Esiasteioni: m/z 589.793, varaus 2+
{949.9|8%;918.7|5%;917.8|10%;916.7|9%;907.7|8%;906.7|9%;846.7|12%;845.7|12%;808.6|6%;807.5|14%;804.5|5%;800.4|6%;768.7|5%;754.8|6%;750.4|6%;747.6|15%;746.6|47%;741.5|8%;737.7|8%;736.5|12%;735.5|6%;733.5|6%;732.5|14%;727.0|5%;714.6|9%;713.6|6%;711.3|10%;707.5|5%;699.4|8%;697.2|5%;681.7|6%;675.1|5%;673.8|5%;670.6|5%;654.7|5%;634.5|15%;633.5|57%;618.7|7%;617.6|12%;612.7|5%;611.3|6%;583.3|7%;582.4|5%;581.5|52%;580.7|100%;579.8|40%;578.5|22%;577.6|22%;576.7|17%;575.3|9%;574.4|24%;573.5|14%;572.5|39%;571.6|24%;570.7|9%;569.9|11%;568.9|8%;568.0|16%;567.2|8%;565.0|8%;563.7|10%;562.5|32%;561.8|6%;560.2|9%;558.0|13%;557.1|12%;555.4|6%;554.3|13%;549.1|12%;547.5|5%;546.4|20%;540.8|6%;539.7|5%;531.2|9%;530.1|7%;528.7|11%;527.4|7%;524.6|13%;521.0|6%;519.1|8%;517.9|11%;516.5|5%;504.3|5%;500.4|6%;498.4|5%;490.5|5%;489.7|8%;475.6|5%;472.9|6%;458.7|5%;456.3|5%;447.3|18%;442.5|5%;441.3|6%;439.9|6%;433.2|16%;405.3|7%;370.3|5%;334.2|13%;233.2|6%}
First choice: FGEVLADGTNR (99%)
Formula: C50H79N15O18; Intensity explained: 33%; Bond coverage: 5 of 10; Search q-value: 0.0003; Measured neutral mass: 1177.571 Da; Stretches of unproven order: F1-E3, G8-R11
Fragment matches: 334.2 (b3), 405.3 (a4), 433.2 (b4), 447.3 (y4), 546.4 (b5), 547.5 (b5 iso1), 562.5 (y5), 563.7 (y5 iso1), 580.7 (precursor-H2O^2+), 617.6 (b6), 633.5 (y6), 634.5 (y6 iso1), 732.5 (b7), 733.5 (b7 iso1), 746.6 (y7), 747.6 (y7 iso1), 845.7 (y8)

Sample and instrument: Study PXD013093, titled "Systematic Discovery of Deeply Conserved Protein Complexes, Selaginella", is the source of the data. Sample species: Selaginella moellendorffii. Conditions of this sample: run type: fraction series; material: green tissue; extract: native protein extract, size exclusion chromatography; fraction: SEC fraction 04. Proteins were digested with trypsin. Instrument for these spectra: Orbitrap Fusion Lumos. Fragments were measured at unit resolution, so match them within 0.5 m/z.